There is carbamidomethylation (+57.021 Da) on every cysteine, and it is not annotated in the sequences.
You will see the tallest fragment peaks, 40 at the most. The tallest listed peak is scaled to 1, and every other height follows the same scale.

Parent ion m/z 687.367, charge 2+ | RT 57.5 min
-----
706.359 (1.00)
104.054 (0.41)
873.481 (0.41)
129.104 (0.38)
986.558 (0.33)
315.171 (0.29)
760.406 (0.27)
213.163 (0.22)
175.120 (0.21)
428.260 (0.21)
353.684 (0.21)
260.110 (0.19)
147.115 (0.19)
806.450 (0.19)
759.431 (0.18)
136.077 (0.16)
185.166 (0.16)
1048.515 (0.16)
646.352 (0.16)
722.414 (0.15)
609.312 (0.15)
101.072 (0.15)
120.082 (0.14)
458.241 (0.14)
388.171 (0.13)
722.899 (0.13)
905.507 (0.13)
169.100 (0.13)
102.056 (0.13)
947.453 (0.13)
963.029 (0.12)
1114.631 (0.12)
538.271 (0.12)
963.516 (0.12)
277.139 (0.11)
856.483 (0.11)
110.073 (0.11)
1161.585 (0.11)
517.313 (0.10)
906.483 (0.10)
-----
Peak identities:
- 147.115: y1
- 517.313: y4
- 646.352: y5
- 759.431: y6
- 873.481: y7
- 986.558: y8
- 1114.631: y9
- 260.110: b3
- 388.171: b4
- 129.104: y1-H2O
- 101.072: a2
- 102.056: imm E
- 104.054: imm M
Call: AGMQLNLEELQK, secure, 99%
PTMs: none; Elemental formula: C58H100N16O20S; Calculated mass: 1372.7021 Da; Cleavages seen: 7 of 11; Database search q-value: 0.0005; Protein match: Golgin subfamily A member 2 (GOLGA2, Q08379)

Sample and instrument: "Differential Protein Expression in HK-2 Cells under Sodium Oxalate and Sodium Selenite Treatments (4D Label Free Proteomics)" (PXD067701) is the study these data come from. Species of origin: Homo sapiens. Recorded for this sample: strain: HK-2; material: cells. Proteins were cut into peptides with trypsin. Peptides were fragmented with HCD and the spectra were recorded on Q Exactive.